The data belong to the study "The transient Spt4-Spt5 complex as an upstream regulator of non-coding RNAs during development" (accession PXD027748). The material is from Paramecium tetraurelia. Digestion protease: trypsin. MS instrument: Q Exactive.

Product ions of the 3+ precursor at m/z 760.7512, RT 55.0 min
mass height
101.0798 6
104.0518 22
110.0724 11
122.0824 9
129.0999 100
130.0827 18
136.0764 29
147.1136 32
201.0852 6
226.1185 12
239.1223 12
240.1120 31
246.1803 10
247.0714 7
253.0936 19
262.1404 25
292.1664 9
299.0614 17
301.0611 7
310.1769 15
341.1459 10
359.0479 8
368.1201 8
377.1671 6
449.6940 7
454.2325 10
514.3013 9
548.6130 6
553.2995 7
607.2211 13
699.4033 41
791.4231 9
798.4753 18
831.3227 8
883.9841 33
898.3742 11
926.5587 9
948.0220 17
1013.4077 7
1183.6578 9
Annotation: 147.11 -> y1 +K, 246.18 -> y2 +V, 699.40 -> y6, 798.48 -> y7 +V, 926.56 -> y8 +K, 1183.66 -> y10 +EQ, 883.98 -> y15++, 948.02 -> y16++ +K, 514.30 -> b4, 791.42 -> b13++, 341.15 -> int PEN, 454.23 -> int PENI, 553.30 -> int PENIV, 104.05 -> immonium M
Sequences that fit:
#1 [+42.0106]-SQKKPQMQVEQKVPENIVK | 90%
Modifications: acetylation on the N-terminus
Formula: C99H170N28O31S
Theoretical neutral mass: 2279.2308 Da
Order not fixed by the main ion series: S1-K3, P5-V9, E10-Q11, P14-I17